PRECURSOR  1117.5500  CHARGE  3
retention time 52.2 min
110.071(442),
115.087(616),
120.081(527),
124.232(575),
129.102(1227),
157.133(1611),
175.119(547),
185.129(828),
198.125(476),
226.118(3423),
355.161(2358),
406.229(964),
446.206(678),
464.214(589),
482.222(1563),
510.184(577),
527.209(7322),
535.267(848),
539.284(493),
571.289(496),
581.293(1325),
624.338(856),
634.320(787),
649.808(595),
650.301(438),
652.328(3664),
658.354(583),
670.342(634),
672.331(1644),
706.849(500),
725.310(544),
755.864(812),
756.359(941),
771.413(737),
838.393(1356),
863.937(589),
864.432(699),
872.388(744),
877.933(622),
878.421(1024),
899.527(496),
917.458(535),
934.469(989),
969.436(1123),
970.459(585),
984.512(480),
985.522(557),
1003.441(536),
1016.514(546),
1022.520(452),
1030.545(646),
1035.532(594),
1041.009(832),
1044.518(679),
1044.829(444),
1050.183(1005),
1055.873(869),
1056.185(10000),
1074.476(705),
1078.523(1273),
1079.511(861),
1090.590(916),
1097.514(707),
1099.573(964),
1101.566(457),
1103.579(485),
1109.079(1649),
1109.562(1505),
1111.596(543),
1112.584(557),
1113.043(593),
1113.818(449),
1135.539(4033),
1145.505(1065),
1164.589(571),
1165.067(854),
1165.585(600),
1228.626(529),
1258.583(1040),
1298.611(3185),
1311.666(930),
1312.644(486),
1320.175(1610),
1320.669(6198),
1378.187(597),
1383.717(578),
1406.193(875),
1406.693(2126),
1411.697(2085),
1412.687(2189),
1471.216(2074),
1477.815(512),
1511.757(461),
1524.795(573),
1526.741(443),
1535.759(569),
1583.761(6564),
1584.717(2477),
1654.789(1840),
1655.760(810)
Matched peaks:
y4	406.23
y5 +E	535.27
y6 +H	672.33
y7 +V	771.41
y8 +Y	934.47
y10 +GS	1078.52
y11 +G	1135.54
y12 +Y	1298.61
y12 2+	649.81
y13 +L	1411.70
y14 +I	1524.80
y21 2+	1165.07
y24 2+ +PTL	1320.67
y25 2+ +D	1378.19
y26 2+ +G	1406.69
y27 2+ +E	1471.22
y29 2+ +PQ	1583.76
y29 3+	1056.19
b2 +AL	185.13
b5 +PQE	539.28
b10	1022.52
b22 2+	1165.59
y1-H2O	129.10
y8-NH3	917.46
y24-H2O 2+	1311.67
y28-NH3 2+	1526.74
b20-H2O 2+	1099.57
a2	157.13
int. PQE	355.16
imm. H	110.07
Call: ALPQEGDPTLMQ[Deamidated]KIGDMILYGGSYVHETASK
Probability: 75%
Alternative assignments: something else [25%]
Precursor neutral mass: 3349.628 Da

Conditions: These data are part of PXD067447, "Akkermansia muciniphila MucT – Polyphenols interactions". The analysed material came from Akkermansia muciniphila ATCC BAA-835. Sample conditions: strain: MucT (ATCC BAA-835); material: cells; medium: basal medium; treatment: vehicle control; time: 21 h. Protease: trypsin. Instrument = Orbitrap Exploris 480; fragmentation = HCD.